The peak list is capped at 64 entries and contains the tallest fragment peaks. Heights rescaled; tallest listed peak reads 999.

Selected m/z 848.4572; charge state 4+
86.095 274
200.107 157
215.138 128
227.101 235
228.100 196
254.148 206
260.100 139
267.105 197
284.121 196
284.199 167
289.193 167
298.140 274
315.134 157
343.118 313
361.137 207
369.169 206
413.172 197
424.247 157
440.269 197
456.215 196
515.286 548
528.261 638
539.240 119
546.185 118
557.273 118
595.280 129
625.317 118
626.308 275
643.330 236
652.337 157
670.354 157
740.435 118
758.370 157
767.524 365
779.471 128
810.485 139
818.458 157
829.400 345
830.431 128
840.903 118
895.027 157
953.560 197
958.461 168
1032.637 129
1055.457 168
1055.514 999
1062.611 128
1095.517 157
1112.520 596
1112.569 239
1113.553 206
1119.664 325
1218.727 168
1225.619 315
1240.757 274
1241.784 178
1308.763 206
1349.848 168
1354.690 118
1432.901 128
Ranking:
* DSGTLTLGLLLRPEGLTSVLELGPEADQPEAAK (strong, 90%)
Modifications: none | Bond coverage: 11 of 32 | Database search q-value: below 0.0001
Fragment ions: 1055.514 -> y10; 528.261 -> y10^2; 1112.520 -> y11; 515.286 -> y5; 829.400 -> y8; 1225.619 -> y12; 626.308 -> y6-17; 86.095 -> imm. L/I; 298.140 -> PEA internal; 1240.757 -> b12; 643.330 -> y6; 361.137 -> b4; 413.172 -> PEAD internal; 456.215 -> b5-18; 958.461 -> y9; 284.199 -> LGL internal; 289.193 -> y3; 315.134 -> ADQ internal; 670.354 -> b7-18; 758.370 -> y7; 1095.517 -> y11-17

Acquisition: The analysed material came from Homo sapiens. Experimental condition: material: induced pluripotent stem cells; strain: 32R1-P32. The protease used was trypsin. The experiment used TripleTOF 5600 as its mass spectrometer.